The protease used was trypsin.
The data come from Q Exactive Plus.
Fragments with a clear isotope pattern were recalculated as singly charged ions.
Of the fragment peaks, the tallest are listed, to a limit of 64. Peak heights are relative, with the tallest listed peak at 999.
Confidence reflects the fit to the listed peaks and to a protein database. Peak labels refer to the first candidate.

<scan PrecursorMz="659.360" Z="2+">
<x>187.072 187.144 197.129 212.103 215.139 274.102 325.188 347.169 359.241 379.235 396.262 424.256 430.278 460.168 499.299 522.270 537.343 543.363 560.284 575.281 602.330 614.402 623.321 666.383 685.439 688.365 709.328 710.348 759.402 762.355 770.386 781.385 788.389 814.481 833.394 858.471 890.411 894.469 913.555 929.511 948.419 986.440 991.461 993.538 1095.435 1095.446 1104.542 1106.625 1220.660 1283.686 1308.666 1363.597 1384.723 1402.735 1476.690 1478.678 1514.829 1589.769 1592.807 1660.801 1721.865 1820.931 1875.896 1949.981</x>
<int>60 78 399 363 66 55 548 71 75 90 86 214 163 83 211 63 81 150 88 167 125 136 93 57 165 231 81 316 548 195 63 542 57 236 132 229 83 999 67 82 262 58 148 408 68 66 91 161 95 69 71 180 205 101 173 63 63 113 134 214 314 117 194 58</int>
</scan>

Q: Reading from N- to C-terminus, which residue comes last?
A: R = arginine.

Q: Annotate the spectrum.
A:
m/z 894.469: y8+
m/z 325.188: b3+
m/z 781.385: y7+
m/z 993.538: y9+
m/z 212.103: b2+
m/z 710.348: y6+
m/z 424.256: b4+
m/z 1106.625: y10+
m/z 1220.660: y11+
m/z 623.321: y5+
m/z 396.262: a4+
m/z 537.343: b5+
m/z 347.169: y6-NH3++
m/z 522.270: y4+

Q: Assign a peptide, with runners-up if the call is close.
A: PNLVLASTSPYR (near certain, 99%)

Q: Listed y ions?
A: y4, y5, y6, y7, y8, y9, y10 and y11.

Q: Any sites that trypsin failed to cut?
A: Missed sites: 0.